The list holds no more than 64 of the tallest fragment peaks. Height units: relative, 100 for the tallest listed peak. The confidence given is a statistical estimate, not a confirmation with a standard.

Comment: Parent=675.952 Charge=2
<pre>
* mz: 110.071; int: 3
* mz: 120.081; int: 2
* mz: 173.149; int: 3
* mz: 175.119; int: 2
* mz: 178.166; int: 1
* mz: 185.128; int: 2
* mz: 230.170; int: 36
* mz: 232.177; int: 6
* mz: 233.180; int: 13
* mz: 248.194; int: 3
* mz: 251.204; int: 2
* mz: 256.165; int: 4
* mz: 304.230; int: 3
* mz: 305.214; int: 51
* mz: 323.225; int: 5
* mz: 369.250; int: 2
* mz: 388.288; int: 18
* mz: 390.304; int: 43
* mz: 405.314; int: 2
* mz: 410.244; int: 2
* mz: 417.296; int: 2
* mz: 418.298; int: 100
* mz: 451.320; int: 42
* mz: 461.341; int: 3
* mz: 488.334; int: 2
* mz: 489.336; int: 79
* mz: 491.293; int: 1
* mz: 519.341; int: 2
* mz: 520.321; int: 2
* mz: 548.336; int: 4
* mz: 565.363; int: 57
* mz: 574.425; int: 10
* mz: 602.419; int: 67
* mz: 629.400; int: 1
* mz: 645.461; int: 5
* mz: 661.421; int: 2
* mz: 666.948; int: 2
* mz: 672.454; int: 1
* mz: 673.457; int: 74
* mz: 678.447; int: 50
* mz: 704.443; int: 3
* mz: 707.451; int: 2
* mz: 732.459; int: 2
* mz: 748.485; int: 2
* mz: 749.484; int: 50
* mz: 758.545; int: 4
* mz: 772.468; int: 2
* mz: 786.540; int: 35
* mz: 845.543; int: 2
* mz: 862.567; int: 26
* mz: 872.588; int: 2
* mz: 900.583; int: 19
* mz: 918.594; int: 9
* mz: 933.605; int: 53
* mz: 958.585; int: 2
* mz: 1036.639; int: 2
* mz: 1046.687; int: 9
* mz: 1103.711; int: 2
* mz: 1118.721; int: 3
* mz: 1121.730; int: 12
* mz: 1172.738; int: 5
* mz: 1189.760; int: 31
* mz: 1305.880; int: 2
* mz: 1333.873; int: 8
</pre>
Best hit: (tmtpro)-IALALNK(tmtpro)
Posterior probability: 0.50
Not ruled out: (tmtpro)-LALALNK(tmtpro) (0.50)
Precursor neutral mass: 1349.889 Da
Peak annotations, assuming the first: {"451.320": "y1", "565.363": "y2", "678.447": "y3", "749.484": "y4", "862.567": "y5", "933.605": "y6", "418.298": "b1", "489.336": "b2", "602.419": "b3", "673.457": "b4", "786.540": "b5", "900.583": "b6", "548.336": "y2-NH3", "661.421": "y3-NH3", "732.459": "y4-NH3", "845.543": "y5-NH3", "390.304": "a1", "461.341": "a2", "574.425": "a3", "645.461": "a4", "758.545": "a5", "872.588": "a6", "666.948": "precursor-H2O²⁺", "185.128": "int(AL)", "256.165": "int(ALA)", "369.250": "int(ALAL)", "305.214": "intact tag"}

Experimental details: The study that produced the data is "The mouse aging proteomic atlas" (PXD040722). The origin of the sample is Mus musculus. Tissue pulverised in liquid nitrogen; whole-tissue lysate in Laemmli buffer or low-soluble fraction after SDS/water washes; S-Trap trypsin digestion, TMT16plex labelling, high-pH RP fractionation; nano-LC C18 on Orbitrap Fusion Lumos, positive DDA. Experimental condition: strain: C57BL/6J; genotype: wild type; mixed in run: ages 6, 15, 24 and 30 months. The proteins were cleaved with trypsin. The peptides were measured on Orbitrap Fusion Lumos.